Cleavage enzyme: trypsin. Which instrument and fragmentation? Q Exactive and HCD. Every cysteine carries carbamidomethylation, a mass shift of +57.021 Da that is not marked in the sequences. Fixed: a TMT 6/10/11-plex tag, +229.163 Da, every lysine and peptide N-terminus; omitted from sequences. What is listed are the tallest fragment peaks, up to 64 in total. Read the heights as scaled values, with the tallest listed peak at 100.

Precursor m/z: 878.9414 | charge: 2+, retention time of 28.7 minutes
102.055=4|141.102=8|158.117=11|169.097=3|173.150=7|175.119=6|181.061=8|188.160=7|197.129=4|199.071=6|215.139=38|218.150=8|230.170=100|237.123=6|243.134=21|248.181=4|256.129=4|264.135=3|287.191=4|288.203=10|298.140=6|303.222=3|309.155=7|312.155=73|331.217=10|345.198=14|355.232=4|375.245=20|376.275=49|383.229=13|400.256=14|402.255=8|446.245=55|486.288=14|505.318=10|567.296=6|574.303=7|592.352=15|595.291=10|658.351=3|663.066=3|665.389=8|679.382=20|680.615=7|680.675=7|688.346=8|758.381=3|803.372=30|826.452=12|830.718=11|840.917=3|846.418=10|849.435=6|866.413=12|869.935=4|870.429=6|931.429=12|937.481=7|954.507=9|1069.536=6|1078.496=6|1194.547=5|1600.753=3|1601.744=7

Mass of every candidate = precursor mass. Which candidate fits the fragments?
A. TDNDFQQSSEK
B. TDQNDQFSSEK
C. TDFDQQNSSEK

Best fit: B

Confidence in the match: very high, 99%
Identified fragments: y1 376.28, y2 505.32, y3 592.35, y4 679.38, y5 826.45, y6 954.51, y7 1069.54, b1 331.22, b2 446.25, b3 574.30, b4 688.35, b5 803.37, b6 931.43, b7 1078.50, y6-NH3 937.48, a1 303.22, prec-H2O++ 869.94, prec-NH3++ 870.43, imm E 102.06, cleaved tag 230.17